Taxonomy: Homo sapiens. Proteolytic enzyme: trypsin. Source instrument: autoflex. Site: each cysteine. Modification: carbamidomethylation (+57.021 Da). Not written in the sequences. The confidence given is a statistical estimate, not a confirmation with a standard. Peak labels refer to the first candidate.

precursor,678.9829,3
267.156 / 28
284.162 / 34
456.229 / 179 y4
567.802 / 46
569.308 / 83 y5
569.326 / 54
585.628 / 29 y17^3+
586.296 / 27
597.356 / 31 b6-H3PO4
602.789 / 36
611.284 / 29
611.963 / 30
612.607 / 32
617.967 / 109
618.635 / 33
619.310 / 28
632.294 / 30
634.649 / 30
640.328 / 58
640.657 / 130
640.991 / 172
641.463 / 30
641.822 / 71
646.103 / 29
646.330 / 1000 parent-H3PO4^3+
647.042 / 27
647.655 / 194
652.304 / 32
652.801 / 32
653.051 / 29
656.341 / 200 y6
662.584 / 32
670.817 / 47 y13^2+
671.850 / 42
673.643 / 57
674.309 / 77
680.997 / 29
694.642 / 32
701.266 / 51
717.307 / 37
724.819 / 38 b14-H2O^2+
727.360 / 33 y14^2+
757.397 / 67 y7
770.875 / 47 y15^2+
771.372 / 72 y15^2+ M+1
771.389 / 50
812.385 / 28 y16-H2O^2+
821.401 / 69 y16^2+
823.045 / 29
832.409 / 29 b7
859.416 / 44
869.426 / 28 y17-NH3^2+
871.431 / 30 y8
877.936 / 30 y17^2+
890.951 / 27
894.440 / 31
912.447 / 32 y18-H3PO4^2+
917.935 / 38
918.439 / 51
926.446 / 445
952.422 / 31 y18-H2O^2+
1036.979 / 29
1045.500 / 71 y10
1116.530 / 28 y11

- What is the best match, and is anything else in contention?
  IS[+79.9663]LTSLHSASSNTSLSGHR, probability 95%